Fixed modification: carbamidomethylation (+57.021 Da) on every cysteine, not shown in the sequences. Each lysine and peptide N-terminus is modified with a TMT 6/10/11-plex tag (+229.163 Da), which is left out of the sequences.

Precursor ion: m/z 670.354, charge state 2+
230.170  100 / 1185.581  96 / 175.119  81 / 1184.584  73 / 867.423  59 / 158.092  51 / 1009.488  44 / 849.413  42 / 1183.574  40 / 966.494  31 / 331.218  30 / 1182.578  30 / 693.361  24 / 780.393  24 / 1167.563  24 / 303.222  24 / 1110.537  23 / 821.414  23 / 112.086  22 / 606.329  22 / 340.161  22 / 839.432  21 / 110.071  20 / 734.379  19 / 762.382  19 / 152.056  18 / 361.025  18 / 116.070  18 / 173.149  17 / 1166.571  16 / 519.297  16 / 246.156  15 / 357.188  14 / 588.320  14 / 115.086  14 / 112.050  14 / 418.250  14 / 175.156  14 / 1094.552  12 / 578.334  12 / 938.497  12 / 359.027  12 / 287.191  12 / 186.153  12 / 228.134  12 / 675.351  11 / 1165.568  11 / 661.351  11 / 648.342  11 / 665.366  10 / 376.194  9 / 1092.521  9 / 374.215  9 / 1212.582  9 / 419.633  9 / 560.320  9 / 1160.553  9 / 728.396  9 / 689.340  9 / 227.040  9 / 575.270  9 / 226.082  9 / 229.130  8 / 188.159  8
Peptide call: TSTSSSSVQAR [almost certain, 99%]
Monoisotopic mass: 1338.6942 Da; Bonds covered: 10 of 10; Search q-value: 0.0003; From protein: Apoptotic chromatin condensation inducer in the nucleus (ACIN1, Q9UKV3); Species: Homo sapiens; Neutral mass: 1338.693 Da; Residues the ladder does not order: none
Marked peaks:
112.086,R-NH3 immonium
158.092,y1-NH3
175.119,y1
228.134,internal VQ
229.130,y2-NH3
230.170,intact tag
246.156,y2
303.222,a1
331.218,b1
357.188,y3-NH3
374.215,y3
418.250,b2
519.297,b3
560.320,y5
578.334,a4
588.320,b4-H2O
606.329,b4
661.351,p-H2O++
665.366,a5
675.351,b5-H2O
693.361,b5
734.379,y7
762.382,b6-H2O
780.393,b6
821.414,y8
839.432,a7
849.413,b7-H2O
867.423,b7
938.497,a8
966.494,b8
1009.488,y10
1094.552,b9

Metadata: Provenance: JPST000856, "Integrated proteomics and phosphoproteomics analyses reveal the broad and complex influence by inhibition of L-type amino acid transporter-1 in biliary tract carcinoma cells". Organism of origin: Homo sapiens. Experimental condition: strain: HuCCT1; material: biliary tract cancer cells; extract: whole proteome. Proteolysis was carried out with trypsin. Instrument of acquisition: Q Exactive.